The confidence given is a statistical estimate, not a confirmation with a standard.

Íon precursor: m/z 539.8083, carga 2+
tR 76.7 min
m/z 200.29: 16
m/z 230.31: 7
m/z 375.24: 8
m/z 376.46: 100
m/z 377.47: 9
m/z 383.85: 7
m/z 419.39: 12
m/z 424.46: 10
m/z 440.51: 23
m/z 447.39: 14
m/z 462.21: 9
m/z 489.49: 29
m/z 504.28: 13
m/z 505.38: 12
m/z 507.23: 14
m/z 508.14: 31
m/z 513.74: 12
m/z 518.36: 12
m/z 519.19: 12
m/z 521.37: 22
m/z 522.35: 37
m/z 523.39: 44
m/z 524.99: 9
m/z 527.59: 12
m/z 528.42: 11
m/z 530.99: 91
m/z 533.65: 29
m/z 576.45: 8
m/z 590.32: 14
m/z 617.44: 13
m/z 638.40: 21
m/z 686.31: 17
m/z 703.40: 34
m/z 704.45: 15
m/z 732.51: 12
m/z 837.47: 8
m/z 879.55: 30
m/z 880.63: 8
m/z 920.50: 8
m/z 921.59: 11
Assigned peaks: 376.46 y_1 +K[TMT6plex], 489.49 y_2 +L, 617.44 y_3 +Q, 732.51 y_4 +D, 879.55 y_5 +F, 440.51 y_5^2, 504.28 y_6^2 +Q, 200.29 b_2 +AQ, 462.21 b_4 +FD, 590.32 b_5 +Q, 703.40 b_6 +L, 686.31 b_6-NH3, 530.99 precursor-H2O^2, 377.47 y_1 iso1, 704.45 b_6 iso1, 880.63 y_5 iso1
Best candidate: AQFDQLK[TMT6plex]
Match confidence: 99%
Molecular formula: C46[13C]4H80N11[15N]O14
Error: -0.1 ppm
Intensity explained: 54%
Bonds covered: 6 of 6
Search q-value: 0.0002
From protein: Plectin (Plec, Q9QXS1)
Residues: 3470-3476
Species: Mus musculus
Residues the ladder does not order: none

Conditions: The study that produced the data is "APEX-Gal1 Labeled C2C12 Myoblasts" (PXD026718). The biological source of the sample is Mus musculus. The sample: strain: C2C12; material: myoblast cells; treatment: APEX-galectin-1 proximity labeling; extract: streptavidin enrichment of biotinylated proteins. The digestion used trypsin. Measured on Orbitrap Fusion (CID). Fragment tolerance: 0.5 m/z.